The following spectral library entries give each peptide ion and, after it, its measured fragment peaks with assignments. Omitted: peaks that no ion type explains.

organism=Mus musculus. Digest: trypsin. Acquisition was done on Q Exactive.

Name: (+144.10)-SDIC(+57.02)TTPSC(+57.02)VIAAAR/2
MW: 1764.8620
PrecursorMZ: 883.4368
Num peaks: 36
133.043 3 imm C(cam)
145.109 8 whole tag
158.093 4 y1-NH3
175.119 21 y1
204.145 6 a1
229.129 2 y2-NH3
232.141 8 b1
246.156 5 y2
317.193 3 y3
327.112 6 int. PSC(+57.02)-H2O
329.158 3 b2-H2O
345.122 9 int. PSC(+57.02)
347.168 100 b2
388.230 6 y4
432.257 7 a3
444.191 10 int. PSC(+57.02)V
460.253 22 b3
501.314 5 y5
557.276 5 int. PSC(+57.02)VI
592.288 8 a4
600.386 3 y6
620.284 8 b4
628.314 3 int. PSC(+57.02)VIA
703.321 6 b5-H2O
721.333 2 b5
760.412 2 y7
804.367 2 b6-H2O
822.381 5 b6
847.448 3 y8
927.478 2 y9-NH3
944.498 38 y9
1045.546 10 y10
1146.592 14 y11
1306.623 16 y12
1419.711 6 y13
1534.722 3 y14
Confidence: 99%